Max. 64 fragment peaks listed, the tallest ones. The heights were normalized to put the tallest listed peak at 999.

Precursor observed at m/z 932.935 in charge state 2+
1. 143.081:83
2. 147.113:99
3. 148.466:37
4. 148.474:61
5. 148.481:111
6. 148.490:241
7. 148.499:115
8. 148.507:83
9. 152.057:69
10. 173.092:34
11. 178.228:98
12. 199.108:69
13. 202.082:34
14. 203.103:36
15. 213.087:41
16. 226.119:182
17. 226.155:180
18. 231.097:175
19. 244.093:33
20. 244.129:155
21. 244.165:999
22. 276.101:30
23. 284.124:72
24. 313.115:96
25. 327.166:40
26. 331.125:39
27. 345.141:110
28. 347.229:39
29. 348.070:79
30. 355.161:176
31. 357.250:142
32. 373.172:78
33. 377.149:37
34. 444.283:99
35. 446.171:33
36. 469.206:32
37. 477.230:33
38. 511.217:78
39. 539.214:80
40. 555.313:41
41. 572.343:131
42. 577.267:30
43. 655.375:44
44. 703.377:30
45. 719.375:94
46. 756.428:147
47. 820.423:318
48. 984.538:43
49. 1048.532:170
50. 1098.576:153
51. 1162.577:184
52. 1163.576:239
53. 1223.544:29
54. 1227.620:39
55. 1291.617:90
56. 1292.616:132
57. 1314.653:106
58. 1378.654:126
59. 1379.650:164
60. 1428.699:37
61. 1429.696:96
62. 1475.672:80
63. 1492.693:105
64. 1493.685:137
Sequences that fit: {"AATENSENDITM[+15.9949]QSLPK": "almost certain, 99%"}
Molecular formula: C75H125N21O32S; Theoretical neutral mass: 1863.8520 Da; Intensity explained: 78%; Order not shown by the fragments: D9-I10
Peaks accounted for: {"b2": 143.081, "y1": 147.113, "internal-AT": 173.092, "internal-NS": 202.082, "internal-TE-CO": 203.103, "internal-TE-H2O": 213.087, "b3-H2O": 226.119, "y2-H2O": 226.155, "internal-TE": 231.097, "internal-EN": 244.093, "b3": 244.129, "y2": 244.165, "internal-M[+15.9949]Q": 276.101, "internal-ENS-H2O": 313.115, "internal-ENS": 331.125, "internal-TEN": 345.141, "b4-H2O": 355.161, "y3": 357.250, "b4": 373.172, "internal-TM[+15.9949]Q": 377.149, "y4": 444.283, "b5-H2O": 469.206, "y5-NH3": 555.313, "y5": 572.343, "y6-CH4SO": 655.375, "y6": 719.375, "y7-CH4SO": 756.428, "y7": 820.423, "y9-CH4SO": 984.538, "y9": 1048.532, "y10-CH4SO": 1098.576, "y10": 1162.577, "y10 iso1": 1163.576, "y11-CH4SO": 1227.620, "y11": 1291.617, "y11 iso1": 1292.616, "y12-CH4SO": 1314.653, "y12": 1378.654, "y12 iso1": 1379.650, "y13-CH4SO": 1428.699, "y13-NH3": 1475.672, "y13": 1492.693, "y13 iso1": 1493.685}

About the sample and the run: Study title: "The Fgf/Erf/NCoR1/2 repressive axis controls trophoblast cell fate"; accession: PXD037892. In terms of species, the sample is from Mus musculus. Recorded for this sample: strain: TSGFP trophoblast stem cell line; material: trophoblast stem cells; genotype: Tbl1x-3xFlag overexpression; treatment: PD0325901; dose: 3 µM; extract: anti-FLAG co-immunoprecipitation of nuclear extract, on-bead digest; method: Orbitrap Fusion Lumos. Digestion protease: trypsin. The data were collected using HCD fragmentation.